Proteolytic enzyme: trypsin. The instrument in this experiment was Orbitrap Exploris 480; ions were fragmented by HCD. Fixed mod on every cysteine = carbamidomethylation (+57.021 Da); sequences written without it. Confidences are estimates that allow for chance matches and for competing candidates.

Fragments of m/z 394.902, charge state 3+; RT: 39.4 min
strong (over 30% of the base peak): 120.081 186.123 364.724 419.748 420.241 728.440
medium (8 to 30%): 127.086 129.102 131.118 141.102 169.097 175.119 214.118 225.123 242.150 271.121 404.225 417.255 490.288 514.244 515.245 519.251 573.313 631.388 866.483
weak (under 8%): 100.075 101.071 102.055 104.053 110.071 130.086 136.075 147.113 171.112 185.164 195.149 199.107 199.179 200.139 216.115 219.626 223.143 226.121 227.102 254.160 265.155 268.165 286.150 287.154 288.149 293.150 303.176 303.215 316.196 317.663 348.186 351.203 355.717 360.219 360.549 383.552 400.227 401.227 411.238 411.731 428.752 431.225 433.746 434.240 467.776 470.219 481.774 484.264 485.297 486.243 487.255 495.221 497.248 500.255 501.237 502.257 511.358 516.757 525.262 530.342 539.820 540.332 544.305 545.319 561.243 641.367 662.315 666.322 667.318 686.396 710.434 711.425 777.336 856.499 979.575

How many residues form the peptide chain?
10 amino acid residues.

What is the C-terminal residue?
It is arginine (R).

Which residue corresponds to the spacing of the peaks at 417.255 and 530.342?
The interval measures 113.087 and matches leucine or isoleucine (L/I), residue mass 113.084.

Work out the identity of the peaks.
175.12 y1; 303.22 y2; 417.26 y3; 530.34 y4; 631.39 y5; 316.20 y5++; 728.44 y6; 364.72 y6++; 856.50 y7; 428.75 y7++; 485.30 y8++; 214.12 b2; 400.23 y3-NH3; 710.43 y6-H2O; 355.72 y6-H2O++; 419.75 y7-H2O++; 420.24 y7-NH3++; 186.12 a2; 171.11 int. PT-CO; 199.11 int. PT; 226.12 int. QP; 242.15 int. IQ; 101.07 immonium Q

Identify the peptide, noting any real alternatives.
* NVIQPTINKR	confident, 99%
Likely also present: RPFTAIM(ox)GGSK, 3+, precursor 394.21. Ions: 147.11 y1; 254.16 b2; 348.19 y4; 401.23 b3; 495.22 y5; 573.31 b5; 686.40 b6